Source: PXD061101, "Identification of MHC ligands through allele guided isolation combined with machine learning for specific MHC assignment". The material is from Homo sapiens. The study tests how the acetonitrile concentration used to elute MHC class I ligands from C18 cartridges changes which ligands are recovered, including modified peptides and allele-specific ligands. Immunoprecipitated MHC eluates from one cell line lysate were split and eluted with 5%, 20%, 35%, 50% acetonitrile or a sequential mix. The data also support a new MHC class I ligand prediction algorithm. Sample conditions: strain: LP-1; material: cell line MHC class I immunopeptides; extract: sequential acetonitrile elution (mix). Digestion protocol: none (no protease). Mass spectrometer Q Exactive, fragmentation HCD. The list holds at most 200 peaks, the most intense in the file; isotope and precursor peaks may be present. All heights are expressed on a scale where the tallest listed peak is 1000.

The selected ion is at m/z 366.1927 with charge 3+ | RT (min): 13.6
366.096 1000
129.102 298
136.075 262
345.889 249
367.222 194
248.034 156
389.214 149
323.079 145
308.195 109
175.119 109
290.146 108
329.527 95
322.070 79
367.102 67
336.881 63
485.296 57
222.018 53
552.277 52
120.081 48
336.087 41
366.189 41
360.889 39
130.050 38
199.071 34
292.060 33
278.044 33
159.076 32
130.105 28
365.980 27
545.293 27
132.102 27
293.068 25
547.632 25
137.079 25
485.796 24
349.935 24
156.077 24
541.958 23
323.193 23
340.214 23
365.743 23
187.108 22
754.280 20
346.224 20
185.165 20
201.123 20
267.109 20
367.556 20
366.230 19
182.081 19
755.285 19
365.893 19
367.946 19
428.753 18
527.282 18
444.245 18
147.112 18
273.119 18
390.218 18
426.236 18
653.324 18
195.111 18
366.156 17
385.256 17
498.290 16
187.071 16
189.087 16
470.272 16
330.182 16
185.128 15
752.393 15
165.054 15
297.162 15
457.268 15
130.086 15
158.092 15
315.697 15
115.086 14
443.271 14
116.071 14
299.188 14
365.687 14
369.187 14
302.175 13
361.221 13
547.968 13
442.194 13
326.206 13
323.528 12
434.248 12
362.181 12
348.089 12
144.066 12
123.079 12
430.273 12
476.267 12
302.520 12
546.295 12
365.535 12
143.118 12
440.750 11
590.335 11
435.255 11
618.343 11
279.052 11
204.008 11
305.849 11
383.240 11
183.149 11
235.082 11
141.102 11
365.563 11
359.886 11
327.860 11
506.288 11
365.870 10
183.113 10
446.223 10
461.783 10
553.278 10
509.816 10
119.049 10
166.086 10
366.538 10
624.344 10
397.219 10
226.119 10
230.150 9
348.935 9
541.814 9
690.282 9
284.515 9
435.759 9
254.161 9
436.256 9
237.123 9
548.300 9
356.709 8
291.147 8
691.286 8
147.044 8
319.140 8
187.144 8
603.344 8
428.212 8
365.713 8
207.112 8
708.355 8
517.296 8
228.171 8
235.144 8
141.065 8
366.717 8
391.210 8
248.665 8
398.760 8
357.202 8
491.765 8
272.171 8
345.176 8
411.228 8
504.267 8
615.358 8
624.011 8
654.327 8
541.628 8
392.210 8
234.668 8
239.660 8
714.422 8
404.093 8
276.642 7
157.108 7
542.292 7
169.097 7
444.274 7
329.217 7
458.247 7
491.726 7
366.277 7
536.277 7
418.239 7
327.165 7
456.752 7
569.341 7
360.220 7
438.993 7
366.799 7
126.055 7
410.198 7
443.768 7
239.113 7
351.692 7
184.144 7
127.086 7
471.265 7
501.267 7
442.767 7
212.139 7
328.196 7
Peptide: DTKVTYVDR
Match confidence: 99%
Modified residues: none; Formula: C47H77N13O17; Error: +0.2 ppm; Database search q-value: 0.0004; Organism: Homo sapiens; Measured neutral mass: 1095.556 Da; Order not shown by the fragments: D1-T2
Fragment matches: 175.119 is y1 +R | 290.146 is y2 +D | 389.214 is y3 +V | 195.111 is y3++ | 552.277 is y4 +Y | 276.642 is y4++ | 653.324 is y5 +T | 327.165 is y5++ | 752.393 is y6 +V | 440.750 is y7++ +K | 345.176 is b3 +DTK | 444.245 is b4 +V | 545.293 is b5 +T | 708.355 is b6 +Y | 157.108 is y1-H2O | 158.092 is y1-NH3 | 273.119 is y2-NH3 | 199.071 is b2-H2O | 426.236 is b4-H2O | 527.282 is b5-H2O | 189.087 is a2 | 517.296 is a5 | 329.217 is int. TKV | 136.075 is imm Y | 137.079 is imm Y isotope | 291.147 is y2 isotope | 390.218 is y3 isotope | 546.295 is b5 isotope | 553.278 is y4 isotope | 654.327 is y5 isotope